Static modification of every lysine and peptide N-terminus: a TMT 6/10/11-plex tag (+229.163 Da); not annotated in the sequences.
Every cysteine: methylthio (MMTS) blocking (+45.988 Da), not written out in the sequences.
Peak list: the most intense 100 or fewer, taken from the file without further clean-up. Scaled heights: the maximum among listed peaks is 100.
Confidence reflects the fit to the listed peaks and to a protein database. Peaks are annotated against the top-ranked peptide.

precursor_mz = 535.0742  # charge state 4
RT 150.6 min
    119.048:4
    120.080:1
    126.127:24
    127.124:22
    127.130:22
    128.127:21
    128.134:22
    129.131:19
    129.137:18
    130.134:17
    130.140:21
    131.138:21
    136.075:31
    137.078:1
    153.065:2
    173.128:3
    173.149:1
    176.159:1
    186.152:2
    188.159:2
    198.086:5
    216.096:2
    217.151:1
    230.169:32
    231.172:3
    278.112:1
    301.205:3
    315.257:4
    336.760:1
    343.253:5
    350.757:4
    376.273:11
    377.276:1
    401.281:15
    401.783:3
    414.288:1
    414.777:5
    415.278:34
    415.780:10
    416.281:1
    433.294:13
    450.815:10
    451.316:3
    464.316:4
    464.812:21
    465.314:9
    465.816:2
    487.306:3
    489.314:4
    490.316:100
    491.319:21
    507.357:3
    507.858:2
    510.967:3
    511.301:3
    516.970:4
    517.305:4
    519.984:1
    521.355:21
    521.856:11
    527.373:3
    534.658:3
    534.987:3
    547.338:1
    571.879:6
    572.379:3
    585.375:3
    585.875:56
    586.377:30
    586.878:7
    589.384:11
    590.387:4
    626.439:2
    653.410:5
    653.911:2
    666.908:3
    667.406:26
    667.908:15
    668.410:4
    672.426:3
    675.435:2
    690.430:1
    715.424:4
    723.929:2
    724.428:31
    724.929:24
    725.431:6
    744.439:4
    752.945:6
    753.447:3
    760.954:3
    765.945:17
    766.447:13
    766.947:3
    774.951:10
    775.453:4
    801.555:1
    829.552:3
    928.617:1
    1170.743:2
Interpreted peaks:
  126.127 reporter ion
  127.124 reporter ion
  127.130 reporter ion
  128.127 reporter ion
  128.134 reporter ion
  129.131 reporter ion
  129.137 reporter ion
  130.134 reporter ion
  130.140 reporter ion
  131.138 reporter ion
  136.075 immonium Y
  137.078 immonium Y iso1
  198.086 int. NT-H2O
  216.096 int. NT
  217.151 y2²⁺
  230.169 intact tag
  231.172 intact tag iso1
  278.112 int. YN
  315.257 a1
  343.253 b1
  350.757 b2²⁺
  376.273 y1
  377.276 y1 iso1
  415.278 b3²⁺
  415.780 b3²⁺ iso1
  416.281 b3²⁺ iso2
  433.294 y2
  464.812 b4²⁺
  465.314 b4²⁺ iso1
  465.816 b4²⁺ iso2
  487.306 int. KE
  490.316 y3
  491.319 y3 iso1
  521.355 b5²⁺
  521.856 b5²⁺ iso1
  585.875 b6²⁺
  586.377 int. KEV
  589.384 y4
  590.387 y4 iso1
  667.406 b7²⁺
  667.908 b7²⁺ iso1
  668.410 b7²⁺ iso2
  672.426 y5-H2O
  690.430 y5
  715.424 b8-H2O²⁺
  724.428 b8²⁺
  724.929 b8²⁺ iso1
  725.431 b8²⁺ iso2
  765.945 b9-H2O²⁺
  766.447 b9-H2O²⁺ iso1
  766.947 b9-H2O²⁺ iso2
  774.951 b9²⁺
  775.453 b9²⁺ iso1
  801.555 a3
  829.552 b3
  928.617 b4
  1170.743 b6
Possible sequences: {"IKEVLEYNTVGGK": "99%"}
Intensity explained: 84%; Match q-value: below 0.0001; Measured neutral mass: 2136.268 Da

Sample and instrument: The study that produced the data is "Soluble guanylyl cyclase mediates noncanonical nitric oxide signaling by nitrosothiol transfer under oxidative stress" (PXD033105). Organisms in this study: Mus musculus and Rattus norvegicus. Enzyme used for proteolysis: trypsin. Mass spectrometer: Q Exactive HF.